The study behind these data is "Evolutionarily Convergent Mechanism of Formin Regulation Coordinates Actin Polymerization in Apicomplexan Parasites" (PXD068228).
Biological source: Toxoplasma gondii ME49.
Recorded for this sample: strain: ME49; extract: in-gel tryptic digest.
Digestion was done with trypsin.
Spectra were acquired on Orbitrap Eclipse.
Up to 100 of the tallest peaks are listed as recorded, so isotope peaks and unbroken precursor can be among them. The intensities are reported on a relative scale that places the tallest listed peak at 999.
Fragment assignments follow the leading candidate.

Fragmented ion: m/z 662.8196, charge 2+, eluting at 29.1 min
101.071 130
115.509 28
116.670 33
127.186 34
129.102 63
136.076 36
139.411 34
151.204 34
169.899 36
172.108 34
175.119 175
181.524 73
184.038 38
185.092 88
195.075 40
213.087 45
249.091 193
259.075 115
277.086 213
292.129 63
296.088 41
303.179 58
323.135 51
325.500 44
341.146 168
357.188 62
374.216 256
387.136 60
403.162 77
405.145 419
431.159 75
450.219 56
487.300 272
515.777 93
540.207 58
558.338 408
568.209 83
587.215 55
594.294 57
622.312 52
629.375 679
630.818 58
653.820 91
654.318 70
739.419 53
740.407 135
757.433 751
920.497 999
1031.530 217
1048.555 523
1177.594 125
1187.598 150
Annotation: y1 (175.119), y2 (303.179), y3 (374.216), y4 (487.300), y5 (558.338), y6 (629.375), y7 (757.433), y8 (920.497), y9 (1048.555), y10 (1177.594), b2 (277.086), b3 (405.145), b4 (568.209), y3-NH3 (357.188), y7-NH3 (740.407), y9-NH3 (1031.530), b2-CH4SO (213.087), b2-H2O (259.075), b3-CH4SO (341.146), b3-H2O (387.136), a2 (249.091), precursor-CH4SO²⁺ (630.818), precursor-H2O²⁺ (653.820), int. QY (292.129), imm(Q) (101.071), imm(Y) (136.076), precursor-H2O²⁺ iso1 (654.318)
Top candidate: M[Oxidation]EQYQAALAQR (99%)
PTMs: oxidation on M1
Mass error: +0.4 ppm
Share of listed intensity explained: 82%
Cleavages seen: 10 of 10
Protein match: DEAD/DEAH box helicase domain-containing protein (TGME49_294350, A0A125YTI6)
Protein's organism: Toxoplasma gondii
Residues the ladder does not order: none